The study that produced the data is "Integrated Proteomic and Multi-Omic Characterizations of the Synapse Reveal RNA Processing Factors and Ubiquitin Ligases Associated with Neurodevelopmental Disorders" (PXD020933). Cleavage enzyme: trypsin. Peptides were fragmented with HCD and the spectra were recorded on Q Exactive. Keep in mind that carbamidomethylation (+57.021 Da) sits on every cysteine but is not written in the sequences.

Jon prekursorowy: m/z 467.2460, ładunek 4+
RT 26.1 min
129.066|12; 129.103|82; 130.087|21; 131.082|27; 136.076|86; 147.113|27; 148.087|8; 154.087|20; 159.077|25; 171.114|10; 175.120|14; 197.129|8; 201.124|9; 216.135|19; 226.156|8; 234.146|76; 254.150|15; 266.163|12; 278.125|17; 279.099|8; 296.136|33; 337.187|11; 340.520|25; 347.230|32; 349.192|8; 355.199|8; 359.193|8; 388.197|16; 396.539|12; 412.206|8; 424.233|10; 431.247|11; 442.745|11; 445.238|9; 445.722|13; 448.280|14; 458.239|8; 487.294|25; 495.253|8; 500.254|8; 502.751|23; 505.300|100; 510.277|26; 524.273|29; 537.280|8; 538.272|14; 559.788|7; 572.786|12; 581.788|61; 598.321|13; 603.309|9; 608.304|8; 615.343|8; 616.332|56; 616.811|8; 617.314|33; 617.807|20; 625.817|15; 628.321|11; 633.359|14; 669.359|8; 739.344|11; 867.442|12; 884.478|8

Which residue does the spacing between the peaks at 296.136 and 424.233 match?
Measured gap 128.097 versus residue mass 128.095: a match to lysine (K).

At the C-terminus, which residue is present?
K, lysine.

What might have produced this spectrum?
SAHKGFKGAYDAQGTLSK
Conf.: 0.99
Other contenders: none

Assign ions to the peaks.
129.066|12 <internal GA>; 129.103|82 <y1-H2O>; 130.087|21 <y1-NH3>; 131.082|27 <a2>; 136.076|86 <Imm-Y>; 147.113|27 <y1>; 148.087|8 <none>; 154.087|20 <none>; 159.077|25 <b2>; 171.114|10 <none>; 175.120|14 <none>; 197.129|8 <none>; 201.124|9 <internal LS>; 216.135|19 <y2-H2O>; 226.156|8 <none>; 234.146|76 <y2>; 254.150|15 <none>; 266.163|12 <internal HK>; 278.125|17 <b3-H2O>; 279.099|8 <internal YD>; 296.136|33 <b3>; 337.187|11 <none>; 340.520|25 <none>; 347.230|32 <y3>; 349.192|8 <none>; 355.199|8 <none>; 359.193|8 <internal GTLS>; 388.197|16 <b11 3+>; 396.539|12 <none>; 412.206|8 <none>; 424.233|10 <b4>; 431.247|11 <none>; 442.745|11 <b9 2+>; 445.238|9 <none>; 445.722|13 <none>; 448.280|14 <y4>; 458.239|8 <none>; 487.294|25 <y5-H2O>; 495.253|8 <none>; 500.254|8 <none>; 502.751|23 <none>; 505.300|100 <y5>; 510.277|26 <none>; 524.273|29 <b10 2+>; 537.280|8 <none>; 538.272|14 <none>; 559.788|7 <none>; 572.786|12 <b11-H2O 2+>; 581.788|61 <b11 2+>; 598.321|13 <none>; 603.309|9 <none>; 608.304|8 <b12-H2O 2+>; 615.343|8 <y6-H2O>; 616.332|56 <y6-NH3>; 616.811|8 <none>; 617.314|33 <none>; 617.807|20 <none>; 625.817|15 <none>; 628.321|11 <b6>; 633.359|14 <y6>; 669.359|8 <none>; 739.344|11 <none>; 867.442|12 <b9-NH3>; 884.478|8 <b9>

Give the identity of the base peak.
Assignment for m/z 505.300: y5, i.e. the last 5 residues (GTLSK), charge 1+.